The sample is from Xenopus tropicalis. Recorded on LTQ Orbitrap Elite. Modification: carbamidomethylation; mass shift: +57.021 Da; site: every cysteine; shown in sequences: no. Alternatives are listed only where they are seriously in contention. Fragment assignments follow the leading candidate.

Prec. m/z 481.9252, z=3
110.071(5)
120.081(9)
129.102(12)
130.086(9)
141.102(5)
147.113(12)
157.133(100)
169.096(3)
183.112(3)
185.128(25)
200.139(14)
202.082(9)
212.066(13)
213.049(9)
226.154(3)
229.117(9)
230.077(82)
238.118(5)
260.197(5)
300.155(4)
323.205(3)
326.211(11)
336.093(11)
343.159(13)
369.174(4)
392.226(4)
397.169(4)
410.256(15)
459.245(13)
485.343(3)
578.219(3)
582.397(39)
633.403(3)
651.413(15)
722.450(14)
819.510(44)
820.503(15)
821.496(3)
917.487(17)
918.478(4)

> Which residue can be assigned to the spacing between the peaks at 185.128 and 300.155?
The gap amounts to 115.027; the matching residue is aspartate (D) at residue mass 115.027.

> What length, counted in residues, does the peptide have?
Number of residues: 13.

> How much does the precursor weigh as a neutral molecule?
That works out to 1442.754 Da: (m/z − 1.00728) × 3.

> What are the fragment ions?
129.102 [y1-H2O+], 130.086 [y1-NH3+], 141.102 [int PA-CO], 147.113 [y1+], 157.133 [a2+], 169.096 [int PA], 185.128 [b2+], 202.082 [int DN-CO], 226.154 [int PK], 229.117 [int LD], 230.077 [int DN], 260.197 [y2+], 300.155 [b3+], 323.205 [int PPK], 326.211 [y6-H3PO4++], 336.093 [int PAS[+79.9663]], 343.159 [int LDN], 397.169 [b4-NH3+], 410.256 [y8-H3PO4++], 459.245 [y8++], 485.343 [y4+], 582.397 [y5+], 651.413 [y6-H3PO4+], 722.450 [y7-H3PO4+], 819.510 [y8-H3PO4+], 820.503 [y8-H3PO4+ iso1], 821.496 [y8-H3PO4+ iso2], 917.487 [y8+], 918.478 [y8+ iso1]

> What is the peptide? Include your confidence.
{"ALDNLPAS[+79.9663]PPKLK": "99%"}